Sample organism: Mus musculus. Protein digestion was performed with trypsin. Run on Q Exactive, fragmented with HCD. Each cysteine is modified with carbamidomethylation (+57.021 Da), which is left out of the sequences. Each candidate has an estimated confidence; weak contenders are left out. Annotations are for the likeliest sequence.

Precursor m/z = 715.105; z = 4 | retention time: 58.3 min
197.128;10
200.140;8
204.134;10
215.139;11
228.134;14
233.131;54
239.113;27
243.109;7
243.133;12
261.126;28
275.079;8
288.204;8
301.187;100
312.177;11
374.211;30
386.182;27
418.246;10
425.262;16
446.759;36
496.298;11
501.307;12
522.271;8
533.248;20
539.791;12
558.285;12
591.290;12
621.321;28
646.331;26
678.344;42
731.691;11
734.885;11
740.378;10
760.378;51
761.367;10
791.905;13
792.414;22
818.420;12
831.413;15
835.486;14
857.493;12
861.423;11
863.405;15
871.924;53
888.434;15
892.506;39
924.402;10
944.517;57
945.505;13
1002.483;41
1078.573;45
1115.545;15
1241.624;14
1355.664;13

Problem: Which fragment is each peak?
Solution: y2 +IR at 288.204, y3 +H at 425.262, y4 +A at 496.298, y6 +PK(gg) at 835.486, y6^2 at 418.246, y7 +G at 892.506, y7^2 at 446.759, y9 +GE at 1078.573, y9^2 at 539.791, y10 +Y at 1241.624, y10^2 at 621.321, y11 +N at 1355.664, y11^2 at 678.344, y12^2 +L at 734.885, y13^2 +N at 791.905, y14^2 +C at 871.924, b2 +TH at 239.113, b3 +F at 386.182, b4 +F at 533.248, b5 +L at 646.331, b6 +N at 760.378, b7 +A at 831.413, b8 +G at 888.434, b9 +N at 1002.483, b10^2 +L at 558.285, y14-17^2 at 863.405, int LN-28 at 200.140, int LN at 228.134, int NAG at 243.109, int CN at 275.079, int FFLN at 522.271

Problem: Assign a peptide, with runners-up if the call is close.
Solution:
#1 THFFLNAGNLCNLNYGEGPK(gg)AHIR [99%]

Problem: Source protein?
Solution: Sorting and assembly machinery component 50 homolog (Samm50, Q8BGH2), residues 393 to 416.

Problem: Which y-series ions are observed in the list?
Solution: y2, y3, y4, y6, y7, y9, y10, y11, y12, y13 and y14.

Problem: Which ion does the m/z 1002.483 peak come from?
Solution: m/z: 1002.483 | Ion: b9 | Description: the first 9 residues (THFFLNAGN), charge 1+

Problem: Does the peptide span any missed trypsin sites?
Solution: No missed cleavages.